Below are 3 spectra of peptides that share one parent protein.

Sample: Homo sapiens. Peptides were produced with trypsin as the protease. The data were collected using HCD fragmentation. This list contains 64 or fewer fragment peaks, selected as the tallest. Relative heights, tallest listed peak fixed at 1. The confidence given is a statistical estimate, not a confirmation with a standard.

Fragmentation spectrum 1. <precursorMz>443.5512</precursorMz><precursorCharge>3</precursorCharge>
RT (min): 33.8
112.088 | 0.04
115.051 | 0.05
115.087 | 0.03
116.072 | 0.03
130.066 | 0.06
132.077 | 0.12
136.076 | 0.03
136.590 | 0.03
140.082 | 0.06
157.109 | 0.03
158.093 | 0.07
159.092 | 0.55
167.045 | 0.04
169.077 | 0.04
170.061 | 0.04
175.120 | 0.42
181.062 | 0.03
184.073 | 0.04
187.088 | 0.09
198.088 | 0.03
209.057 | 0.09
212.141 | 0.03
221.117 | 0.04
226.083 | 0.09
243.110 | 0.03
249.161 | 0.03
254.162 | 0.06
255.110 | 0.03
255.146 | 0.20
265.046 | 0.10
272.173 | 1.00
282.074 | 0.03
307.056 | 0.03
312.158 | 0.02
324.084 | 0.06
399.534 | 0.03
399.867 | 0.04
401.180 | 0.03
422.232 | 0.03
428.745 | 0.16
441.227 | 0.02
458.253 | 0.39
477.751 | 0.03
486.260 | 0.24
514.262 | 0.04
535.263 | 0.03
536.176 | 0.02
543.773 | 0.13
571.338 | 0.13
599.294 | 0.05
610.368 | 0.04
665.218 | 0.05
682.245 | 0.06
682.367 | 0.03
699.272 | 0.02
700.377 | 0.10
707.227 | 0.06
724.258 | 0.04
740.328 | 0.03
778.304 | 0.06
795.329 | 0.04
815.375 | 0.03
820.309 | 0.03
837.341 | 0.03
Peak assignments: 175.12 -> y1 +R | 272.17 -> y2 +P | 136.59 -> y2²⁺ | 458.25 -> y3 +W | 571.34 -> y4 +L | 700.38 -> y5 +E | 428.75 -> y6²⁺ +R | 486.26 -> y7²⁺ +D | 543.77 -> y8²⁺ +D | 243.11 -> b2 +NQ | 157.11 -> y1-H2O | 158.09 -> y1-NH3 | 254.16 -> y2-H2O | 255.15 -> y2-NH3 | 441.23 -> y3-NH3 | 221.12 -> y3-NH3²⁺ | 682.37 -> y5-H2O | 535.26 -> y8-NH3²⁺ | 599.29 -> y9-NH3²⁺ | 226.08 -> b2-NH3 | 401.18 -> int(DRE) | 514.26 -> int(DREL) | 112.09 -> imm R-NH3 | 159.09 -> imm W
Assignment: NQDDRELWPR
Probability correct: 0.99
Other contenders: none

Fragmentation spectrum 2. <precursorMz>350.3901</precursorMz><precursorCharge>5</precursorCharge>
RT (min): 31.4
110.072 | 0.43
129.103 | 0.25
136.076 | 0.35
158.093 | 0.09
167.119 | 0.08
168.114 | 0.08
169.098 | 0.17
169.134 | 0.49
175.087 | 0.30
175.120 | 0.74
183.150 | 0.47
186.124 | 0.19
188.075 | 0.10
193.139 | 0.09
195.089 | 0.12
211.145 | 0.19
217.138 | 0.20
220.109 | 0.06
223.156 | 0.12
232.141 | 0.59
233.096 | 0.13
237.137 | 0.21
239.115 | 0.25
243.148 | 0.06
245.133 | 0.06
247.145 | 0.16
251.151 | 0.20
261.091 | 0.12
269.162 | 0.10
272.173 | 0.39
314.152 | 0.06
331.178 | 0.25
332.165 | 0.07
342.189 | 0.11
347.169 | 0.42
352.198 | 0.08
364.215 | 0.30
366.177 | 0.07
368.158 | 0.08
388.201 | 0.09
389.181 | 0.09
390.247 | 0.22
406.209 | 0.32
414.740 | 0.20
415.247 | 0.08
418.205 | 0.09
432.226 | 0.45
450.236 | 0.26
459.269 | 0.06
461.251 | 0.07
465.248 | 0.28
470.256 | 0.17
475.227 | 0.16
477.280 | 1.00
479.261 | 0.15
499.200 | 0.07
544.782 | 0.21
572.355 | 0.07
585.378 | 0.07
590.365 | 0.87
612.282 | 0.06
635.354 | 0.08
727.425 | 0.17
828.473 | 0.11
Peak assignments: 175.12 -> y1 +R | 390.25 -> y3 +SK | 477.28 -> y4 +S | 590.37 -> y5 +L | 727.43 -> y6 +H | 364.22 -> y6²⁺ | 243.15 -> y6³⁺ | 828.47 -> y7 +T | 414.74 -> y7²⁺ | 479.26 -> y8²⁺ +E | 544.78 -> y9²⁺ +M | 186.12 -> b2 +KG | 450.24 -> b4 +YT | 158.09 -> y1-NH3 | 459.27 -> y4-H2O | 572.36 -> y5-H2O | 470.26 -> y8-H2O²⁺ | 168.11 -> b2-H2O | 169.10 -> b2-NH3 | 331.18 -> b3-H2O | 332.17 -> b3-NH3 | 432.23 -> b4-H2O | 183.15 -> int(PL-CO) | 211.15 -> int(PL) | 217.14 -> int(LM-CO) | 223.16 -> int(HL-CO) | 233.10 -> int(ME-CO) | 239.12 -> int(TH) | 245.13 -> int(LM) | 251.15 -> int(HL) | 261.09 -> int(ME) | 342.19 -> int(PLM) | 352.20 -> int(THL) | 368.16 -> int(ETH) | 475.23 -> int(LMET) | 499.20 -> int(METH) | 110.07 -> imm H | 136.08 -> imm Y
Assignment: KGYTPLMETHLSSKR
Probability correct: 0.99
Other contenders: none

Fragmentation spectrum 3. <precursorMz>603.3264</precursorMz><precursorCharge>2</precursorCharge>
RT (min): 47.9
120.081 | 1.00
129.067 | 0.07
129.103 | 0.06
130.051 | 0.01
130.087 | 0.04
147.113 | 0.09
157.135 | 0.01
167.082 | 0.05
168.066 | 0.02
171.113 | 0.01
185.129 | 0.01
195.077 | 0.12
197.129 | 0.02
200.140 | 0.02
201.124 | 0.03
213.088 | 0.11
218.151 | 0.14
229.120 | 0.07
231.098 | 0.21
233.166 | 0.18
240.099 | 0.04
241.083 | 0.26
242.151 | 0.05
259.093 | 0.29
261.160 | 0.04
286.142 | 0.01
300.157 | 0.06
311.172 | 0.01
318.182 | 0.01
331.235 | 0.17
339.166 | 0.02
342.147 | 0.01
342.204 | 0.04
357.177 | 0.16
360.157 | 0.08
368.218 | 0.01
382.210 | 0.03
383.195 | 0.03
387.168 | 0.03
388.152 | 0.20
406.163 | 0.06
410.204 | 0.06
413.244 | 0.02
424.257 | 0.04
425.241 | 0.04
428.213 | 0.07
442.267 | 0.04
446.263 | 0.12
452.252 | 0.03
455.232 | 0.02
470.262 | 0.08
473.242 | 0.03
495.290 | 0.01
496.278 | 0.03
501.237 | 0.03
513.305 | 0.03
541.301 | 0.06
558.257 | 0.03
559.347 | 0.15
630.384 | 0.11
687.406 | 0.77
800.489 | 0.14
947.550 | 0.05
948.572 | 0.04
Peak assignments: 147.11 -> y1 +K | 218.15 -> y2 +A | 331.24 -> y3 +L | 446.26 -> y4 +D | 559.35 -> y5 +L | 630.38 -> y6 +A | 687.41 -> y7 +G | 800.49 -> y8 +L | 947.55 -> y9 +F | 259.09 -> b2 +EQ(deam) | 406.16 -> b3 +F | 129.10 -> y1-H2O | 130.09 -> y1-NH3 | 200.14 -> y2-H2O | 201.12 -> y2-NH3 | 241.08 -> b2-H2O | 388.15 -> b3-H2O | 501.24 -> b4-H2O | 558.26 -> b5-H2O | 231.10 -> a2 | 129.07 -> int(GA) | 157.14 -> int(AL-CO) | 171.11 -> int(LG) | 185.13 -> int(AL) | 229.12 -> int(LD) | 233.17 -> int(FL-CO) | 242.15 -> int(LGA) | 261.16 -> int(FL) | 300.16 -> int(ALD) | 318.18 -> int(FLG) | 342.20 -> int(LDL) | 357.18 -> int(GALD) | 413.24 -> int(ALDL) | 120.08 -> imm F
Assignment: EQ(deam)FLGALDLAK
Probability correct: 0.99
Other contenders: none

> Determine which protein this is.
L-dopachrome tautomerase (DCT, P40126).

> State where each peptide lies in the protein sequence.
NQDDRELWPR (79-88), EQFLGALDLAK (139-149), KGYTPLMETHLSSKR (500-514).

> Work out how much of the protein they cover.
36/519 residues (7%).